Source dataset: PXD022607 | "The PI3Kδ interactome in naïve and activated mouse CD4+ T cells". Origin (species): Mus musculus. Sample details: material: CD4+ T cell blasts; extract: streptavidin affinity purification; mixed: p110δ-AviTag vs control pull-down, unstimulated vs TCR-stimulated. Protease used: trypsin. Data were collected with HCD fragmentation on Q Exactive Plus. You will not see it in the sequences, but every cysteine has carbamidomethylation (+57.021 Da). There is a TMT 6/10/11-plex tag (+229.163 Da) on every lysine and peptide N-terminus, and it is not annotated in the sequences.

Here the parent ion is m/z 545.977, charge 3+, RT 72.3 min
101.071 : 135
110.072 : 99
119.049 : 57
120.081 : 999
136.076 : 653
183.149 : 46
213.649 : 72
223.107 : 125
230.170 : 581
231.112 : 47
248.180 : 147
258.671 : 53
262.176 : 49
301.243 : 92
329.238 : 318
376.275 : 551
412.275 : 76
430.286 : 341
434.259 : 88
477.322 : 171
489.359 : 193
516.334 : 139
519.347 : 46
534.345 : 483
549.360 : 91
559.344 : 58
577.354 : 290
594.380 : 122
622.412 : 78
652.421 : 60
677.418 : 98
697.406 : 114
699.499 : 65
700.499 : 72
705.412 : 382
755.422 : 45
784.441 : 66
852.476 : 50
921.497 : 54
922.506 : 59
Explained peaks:
101.071,imm(Q)
120.081,imm(F)
136.076,imm(Y)
230.170,cleaved tag
258.671,y3-H2O++
301.243,a1
329.238,b1
376.275,y1
412.275,b2-H2O
430.286,b2
477.322,y2
516.334,y3-H2O
534.345,y3
549.360,a3
559.344,b3-H2O
577.354,b3
677.418,a4
697.406,y4
705.412,b4
784.441,y5
852.476,b5
921.497,b6-H2O
922.506,b6-H2O M+1
ID: VTFQFSYGTK
Match confidence: confident, 99%
Modified residues: only the fixed ones; Bond coverage: 9 of 9; Observed mass: 1634.909 Da